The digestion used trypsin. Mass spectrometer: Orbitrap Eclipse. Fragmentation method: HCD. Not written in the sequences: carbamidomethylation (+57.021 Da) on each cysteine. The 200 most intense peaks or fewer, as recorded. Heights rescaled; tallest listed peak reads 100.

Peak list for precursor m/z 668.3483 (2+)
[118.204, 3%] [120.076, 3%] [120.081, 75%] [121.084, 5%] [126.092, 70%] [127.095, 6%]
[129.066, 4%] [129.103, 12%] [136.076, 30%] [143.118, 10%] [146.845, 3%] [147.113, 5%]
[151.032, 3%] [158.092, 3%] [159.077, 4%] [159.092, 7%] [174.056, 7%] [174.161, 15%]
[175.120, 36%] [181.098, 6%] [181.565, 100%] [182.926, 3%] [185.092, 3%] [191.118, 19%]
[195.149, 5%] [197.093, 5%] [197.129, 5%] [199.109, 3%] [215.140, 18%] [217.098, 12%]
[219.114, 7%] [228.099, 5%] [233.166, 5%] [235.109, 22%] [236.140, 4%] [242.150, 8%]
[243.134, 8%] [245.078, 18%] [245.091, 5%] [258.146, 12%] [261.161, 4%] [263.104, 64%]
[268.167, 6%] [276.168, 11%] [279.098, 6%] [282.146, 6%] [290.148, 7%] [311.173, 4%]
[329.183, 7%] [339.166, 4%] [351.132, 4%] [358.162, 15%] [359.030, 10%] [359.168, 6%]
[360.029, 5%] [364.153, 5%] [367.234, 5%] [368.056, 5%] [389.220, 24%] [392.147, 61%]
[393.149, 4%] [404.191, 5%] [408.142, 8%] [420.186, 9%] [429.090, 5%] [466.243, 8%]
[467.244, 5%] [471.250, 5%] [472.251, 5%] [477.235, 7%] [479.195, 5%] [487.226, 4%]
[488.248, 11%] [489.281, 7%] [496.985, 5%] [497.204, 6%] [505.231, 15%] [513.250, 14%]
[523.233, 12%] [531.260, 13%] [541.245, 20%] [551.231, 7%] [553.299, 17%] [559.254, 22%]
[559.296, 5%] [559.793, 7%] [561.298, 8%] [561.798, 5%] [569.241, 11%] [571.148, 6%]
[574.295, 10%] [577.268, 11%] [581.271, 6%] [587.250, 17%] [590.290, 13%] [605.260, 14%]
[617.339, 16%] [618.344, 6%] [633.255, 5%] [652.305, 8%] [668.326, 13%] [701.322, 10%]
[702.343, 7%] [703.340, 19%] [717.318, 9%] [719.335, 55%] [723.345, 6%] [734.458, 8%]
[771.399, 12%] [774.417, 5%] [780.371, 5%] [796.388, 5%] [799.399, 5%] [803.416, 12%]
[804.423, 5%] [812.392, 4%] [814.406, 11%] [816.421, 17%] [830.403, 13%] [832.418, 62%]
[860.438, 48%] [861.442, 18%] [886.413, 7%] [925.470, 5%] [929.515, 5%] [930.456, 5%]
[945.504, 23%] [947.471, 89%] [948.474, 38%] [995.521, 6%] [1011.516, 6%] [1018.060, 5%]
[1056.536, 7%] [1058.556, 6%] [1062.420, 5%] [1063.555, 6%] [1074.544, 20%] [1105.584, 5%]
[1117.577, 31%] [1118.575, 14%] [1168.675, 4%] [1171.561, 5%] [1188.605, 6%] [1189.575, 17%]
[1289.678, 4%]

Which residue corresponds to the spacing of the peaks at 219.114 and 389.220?
They sit 170.106 apart, and that matches lysine (K) with acetylation (residue mass 170.106).

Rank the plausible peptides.
FAK[+42.0106]SGWQNSIR
Confidence: 0.99
Other contenders: none close

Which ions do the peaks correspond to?
947.471 is y8, 120.081 is immonium F, 126.092 is immonium K(ac)-NH3, 860.438 is y7, 948.474 is y8 M+1, 175.120 is y1, 1117.577 is y9, 389.220 is b3, 191.118 is a2, 861.442 is y7 M+1, 617.339 is y5, 1118.575 is y9 M+1, 803.416 is y6, 143.118 is immonium K(ac), 219.114 is b2, 329.183 is AK[+42.0106]S internal, 489.281 is y4, 159.092 is immonium W, 559.793 is y9++ M+1, 1188.605 is y10, 127.095 is immonium K(ac)-NH3 M+1, 618.344 is y5 M+1, 472.251 is y4-NH3, 559.296 is y9++, 121.084 is immonium F M+1, 804.423 is y6 M+1, 311.173 is AK[+42.0106]S-H2O internal, 158.092 is y1-NH3